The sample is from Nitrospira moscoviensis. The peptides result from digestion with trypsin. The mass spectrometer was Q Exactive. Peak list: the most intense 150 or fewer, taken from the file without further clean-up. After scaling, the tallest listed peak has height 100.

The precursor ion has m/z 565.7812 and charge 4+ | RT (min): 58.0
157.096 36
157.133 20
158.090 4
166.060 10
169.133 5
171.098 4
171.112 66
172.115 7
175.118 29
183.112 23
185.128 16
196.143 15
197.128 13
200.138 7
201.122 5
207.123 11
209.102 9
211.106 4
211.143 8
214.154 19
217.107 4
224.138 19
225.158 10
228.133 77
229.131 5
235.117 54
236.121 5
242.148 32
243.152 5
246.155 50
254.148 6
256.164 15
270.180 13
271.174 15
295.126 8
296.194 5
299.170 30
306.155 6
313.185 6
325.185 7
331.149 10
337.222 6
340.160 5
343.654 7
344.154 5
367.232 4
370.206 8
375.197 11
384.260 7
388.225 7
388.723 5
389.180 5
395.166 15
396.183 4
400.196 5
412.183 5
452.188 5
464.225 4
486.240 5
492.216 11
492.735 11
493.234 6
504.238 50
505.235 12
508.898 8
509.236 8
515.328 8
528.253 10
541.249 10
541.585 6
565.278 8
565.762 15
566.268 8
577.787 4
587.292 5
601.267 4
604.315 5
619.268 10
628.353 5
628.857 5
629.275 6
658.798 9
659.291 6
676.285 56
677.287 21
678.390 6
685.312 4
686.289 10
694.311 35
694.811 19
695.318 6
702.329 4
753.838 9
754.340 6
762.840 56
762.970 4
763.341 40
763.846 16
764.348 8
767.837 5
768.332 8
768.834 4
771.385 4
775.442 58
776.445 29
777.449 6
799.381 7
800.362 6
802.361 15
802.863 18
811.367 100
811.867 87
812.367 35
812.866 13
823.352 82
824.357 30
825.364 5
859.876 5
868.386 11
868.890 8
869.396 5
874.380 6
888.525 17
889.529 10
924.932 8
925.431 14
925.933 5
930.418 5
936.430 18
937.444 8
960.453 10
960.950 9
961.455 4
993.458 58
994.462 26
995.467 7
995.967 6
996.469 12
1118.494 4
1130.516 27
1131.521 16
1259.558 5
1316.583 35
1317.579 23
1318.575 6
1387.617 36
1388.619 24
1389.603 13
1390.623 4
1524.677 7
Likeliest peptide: IGVAALNPHAGEHGLFGDEEAR (prob. 99%)
Share of listed intensity explained: 73%
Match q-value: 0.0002
Source protein: 4-hydroxythreonine-4-phosphate dehydrogenase (pdxA, A0A0K2G7I5)
Neutral mass: 2259.096 Da
Residues whose order the peaks leave open: I1-G2
Fragment ions: 175.118: y1 | 246.155: y2 | 375.197: y3 | 504.238: y4 | 619.268: y5 | 676.285: y6 | 823.352: y7 | 412.183: y7²⁺ | 936.430: y8 | 993.458: y9 | 1130.516: y10 | 1259.558: y11 | 1316.583: y12 | 658.798: y12²⁺ | 1387.617: y13 | 694.311: y13²⁺ | 1524.677: y14 | 762.840: y14²⁺ | 508.898: y14³⁺ | 811.367: y15²⁺ | 541.249: y15³⁺ | 868.386: y16²⁺ | 924.932: y17²⁺ | 960.453: y18²⁺ | 171.112: b2 | 270.180: b3 | 158.090: y1-NH3 | 229.131: y2-NH3 | 685.312: y13-H2O²⁺ | 753.838: y14-H2O²⁺ | 802.361: y15-H2O²⁺ | 802.863: y15-NH3²⁺ | 859.876: y16-NH3²⁺ | 157.096: internal GV | 157.133: internal AL-CO | 185.128: internal AL | 200.138: internal LN-CO | 207.123: internal PH-CO | 209.102: internal HA | 228.133: internal LN | 235.117: internal PH | 242.148: internal VAA | 256.164: internal AAL | 299.170: internal ALN | 306.155: internal PHA | 325.185: internal LNP | 370.206: internal AALN | 395.166: internal HAGE | 492.216: internal PHAGE | 629.275: internal PHAGEH | 172.115: b2 13C | 236.121: internal PH 13C | 243.152: internal VAA 13C | 509.236: y14³⁺ 13C | 541.585: y15³⁺ 13C | 677.287: y6 13C | 694.811: y13²⁺ 13C | 695.318: y13²⁺ 13C2 | 754.340: y14-H2O²⁺ 13C | 763.341: y14²⁺ 13C | 763.846: y14²⁺ 13C2 | 764.348: y14²⁺ 13C3 | 811.867: y15²⁺ 13C | 812.367: y15²⁺ 13C2 | 812.866: y15²⁺ 13C3 | 824.357: y7 13C | 825.364: y7 13C2 | 868.890: y16²⁺ 13C | 869.396: y16²⁺ 13C2 | 925.431: y17²⁺ 13C | 925.933: y17²⁺ 13C2 | 960.950: y18²⁺ 13C | 961.455: y18²⁺ 13C2 | 994.462: y9 13C | 995.467: y9 13C2 | 1131.521: y10 13C | 1317.579: y12 13C | 1318.575: y12 13C2 | 1388.619: y13 13C